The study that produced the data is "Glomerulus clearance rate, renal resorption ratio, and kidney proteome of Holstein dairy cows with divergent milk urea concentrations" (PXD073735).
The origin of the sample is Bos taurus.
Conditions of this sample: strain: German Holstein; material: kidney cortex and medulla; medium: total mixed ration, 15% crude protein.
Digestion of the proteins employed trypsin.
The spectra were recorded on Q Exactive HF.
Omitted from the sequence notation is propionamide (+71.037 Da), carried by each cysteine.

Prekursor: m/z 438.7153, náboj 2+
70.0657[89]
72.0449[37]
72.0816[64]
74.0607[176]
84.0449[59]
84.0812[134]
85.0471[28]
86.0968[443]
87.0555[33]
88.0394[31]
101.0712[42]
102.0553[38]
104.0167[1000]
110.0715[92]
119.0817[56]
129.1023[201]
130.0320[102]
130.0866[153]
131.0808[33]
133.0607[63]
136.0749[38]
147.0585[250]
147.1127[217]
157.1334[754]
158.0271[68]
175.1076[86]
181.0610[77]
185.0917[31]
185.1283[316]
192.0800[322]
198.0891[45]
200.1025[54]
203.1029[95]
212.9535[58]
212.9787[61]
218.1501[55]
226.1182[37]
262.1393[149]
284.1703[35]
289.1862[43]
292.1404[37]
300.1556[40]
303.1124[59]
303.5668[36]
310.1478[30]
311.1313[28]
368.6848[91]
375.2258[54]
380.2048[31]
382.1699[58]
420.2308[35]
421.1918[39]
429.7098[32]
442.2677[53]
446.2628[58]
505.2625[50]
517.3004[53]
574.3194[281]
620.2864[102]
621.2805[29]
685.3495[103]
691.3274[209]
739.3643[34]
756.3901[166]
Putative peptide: CQGAALDK (almost certain, 99%)
Formula: C35H61N11O13S; Calculated monoisotopic mass: 875.4171 Da; Mass error: -1.2 ppm; Backbone bonds with an ion: 6 of 7
Peak annotations: 147.1127 = y(1); 262.1393 = y(2); 375.2258 = y(3); 446.2628 = y(4); 517.3004 = y(5); 574.3194 = y(6); 303.1124 = b(2); 129.1023 = y(1)-H2O; 130.0866 = y(1)-NH3; 685.3495 = y(7)-NH3; 147.0585 = a(1); 429.7098 = parent-H2O++; 200.1025 = int GAA; 300.1556 = int ALD; 84.0449 = immonium Q-NH3; 84.0812 = immonium K-NH3; 86.0968 = immonium L/I; 88.0394 = immonium D; 101.0712 = immonium Q